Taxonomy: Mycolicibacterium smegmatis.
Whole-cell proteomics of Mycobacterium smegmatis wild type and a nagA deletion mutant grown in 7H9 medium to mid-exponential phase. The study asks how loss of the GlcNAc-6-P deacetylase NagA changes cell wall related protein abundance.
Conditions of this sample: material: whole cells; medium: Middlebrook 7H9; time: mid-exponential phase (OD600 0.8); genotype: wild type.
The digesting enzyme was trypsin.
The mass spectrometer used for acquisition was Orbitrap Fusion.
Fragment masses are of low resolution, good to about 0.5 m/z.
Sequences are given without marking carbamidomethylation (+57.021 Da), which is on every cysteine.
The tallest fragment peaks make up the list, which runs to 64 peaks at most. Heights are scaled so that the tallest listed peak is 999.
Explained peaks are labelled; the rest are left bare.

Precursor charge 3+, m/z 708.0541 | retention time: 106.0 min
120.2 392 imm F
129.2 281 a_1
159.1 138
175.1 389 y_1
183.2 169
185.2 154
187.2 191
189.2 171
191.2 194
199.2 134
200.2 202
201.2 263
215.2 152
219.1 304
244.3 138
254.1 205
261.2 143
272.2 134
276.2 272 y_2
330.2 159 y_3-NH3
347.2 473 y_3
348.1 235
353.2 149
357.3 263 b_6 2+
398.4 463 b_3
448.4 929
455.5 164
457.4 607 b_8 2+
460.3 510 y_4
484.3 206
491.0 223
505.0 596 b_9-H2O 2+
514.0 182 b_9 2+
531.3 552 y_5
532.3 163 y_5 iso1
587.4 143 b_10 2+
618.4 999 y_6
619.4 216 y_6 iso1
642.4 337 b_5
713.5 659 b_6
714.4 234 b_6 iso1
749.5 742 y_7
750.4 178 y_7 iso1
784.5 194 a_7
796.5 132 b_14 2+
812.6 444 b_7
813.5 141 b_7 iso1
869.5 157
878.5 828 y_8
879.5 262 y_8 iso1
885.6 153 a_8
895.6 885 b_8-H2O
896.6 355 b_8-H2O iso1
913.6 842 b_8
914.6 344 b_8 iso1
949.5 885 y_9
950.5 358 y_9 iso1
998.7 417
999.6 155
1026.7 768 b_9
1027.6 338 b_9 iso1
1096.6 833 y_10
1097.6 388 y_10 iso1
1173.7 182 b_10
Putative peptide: RLQPFAVTIFAEMSALATR (firm, 99%)
PTMs: none; Calculated mass: 2121.1405 Da; Bonds covered: 15 of 18; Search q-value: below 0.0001; From protein: PLP-dependent aminotransferases (MSMEG_5725, A0R470); Taxon: Mycolicibacterium smegmatis; Measured neutral mass: 2121.140 Da; Residues the ladder does not order: R1-Q3, P4-F5